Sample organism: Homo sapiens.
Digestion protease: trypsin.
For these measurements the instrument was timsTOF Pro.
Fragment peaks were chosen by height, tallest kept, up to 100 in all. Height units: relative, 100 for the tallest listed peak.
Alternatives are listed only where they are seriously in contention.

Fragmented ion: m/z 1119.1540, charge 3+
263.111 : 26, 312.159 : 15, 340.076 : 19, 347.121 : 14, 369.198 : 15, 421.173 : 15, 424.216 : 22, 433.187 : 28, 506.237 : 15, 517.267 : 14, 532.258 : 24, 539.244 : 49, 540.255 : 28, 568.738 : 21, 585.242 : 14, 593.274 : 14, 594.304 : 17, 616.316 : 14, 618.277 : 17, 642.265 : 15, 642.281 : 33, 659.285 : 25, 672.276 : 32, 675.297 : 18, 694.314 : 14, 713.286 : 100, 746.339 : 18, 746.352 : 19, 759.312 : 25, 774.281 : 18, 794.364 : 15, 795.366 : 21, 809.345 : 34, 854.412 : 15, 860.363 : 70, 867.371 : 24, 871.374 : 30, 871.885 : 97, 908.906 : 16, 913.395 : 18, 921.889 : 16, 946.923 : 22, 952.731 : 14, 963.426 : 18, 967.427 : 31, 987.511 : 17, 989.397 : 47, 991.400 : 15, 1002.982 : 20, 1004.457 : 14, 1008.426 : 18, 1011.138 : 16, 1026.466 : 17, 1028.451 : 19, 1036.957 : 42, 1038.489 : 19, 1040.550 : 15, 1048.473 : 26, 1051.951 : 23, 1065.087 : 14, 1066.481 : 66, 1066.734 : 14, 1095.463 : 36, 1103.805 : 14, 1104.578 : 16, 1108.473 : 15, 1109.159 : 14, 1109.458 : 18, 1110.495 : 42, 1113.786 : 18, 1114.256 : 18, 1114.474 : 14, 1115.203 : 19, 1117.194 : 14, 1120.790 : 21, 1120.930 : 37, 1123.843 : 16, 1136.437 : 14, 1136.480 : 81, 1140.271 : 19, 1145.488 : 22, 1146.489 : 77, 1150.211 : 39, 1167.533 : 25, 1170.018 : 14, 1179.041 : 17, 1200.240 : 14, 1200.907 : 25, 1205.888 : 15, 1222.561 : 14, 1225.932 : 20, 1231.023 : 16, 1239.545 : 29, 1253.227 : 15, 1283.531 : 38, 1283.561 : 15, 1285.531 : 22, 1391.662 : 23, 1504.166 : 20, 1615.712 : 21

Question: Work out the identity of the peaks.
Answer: {"424.22": "y3 +YNK", "539.24": "y4 +D", "713.29": "y5 +C[+71.0371]", "860.36": "y6 +F", "989.40": "y7 +E", "1136.48": "y8 +F", "568.74": "y8^2", "1283.53": "y9 +F", "642.28": "y9^2", "871.37": "y13^2", "921.89": "y14^2 +T", "1145.49": "y19^2", "694.31": "b6", "809.35": "b7 +D", "967.43": "b9 +SA", "1066.48": "b10 +V", "1167.53": "b11 +T", "913.40": "y14-17^2", "433.19": "b3-18", "532.26": "b4-18", "1048.47": "b10-18", "1038.49": "a10", "347.12": "int(GSDS)"}

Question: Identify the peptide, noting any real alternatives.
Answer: YWTVGSDSAVTSSGDTPVDFFFEFC[+71.0371]DYNK - firm, 99%

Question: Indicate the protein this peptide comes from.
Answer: Fascin (FSCN1, Q16658), residues 432 to 460.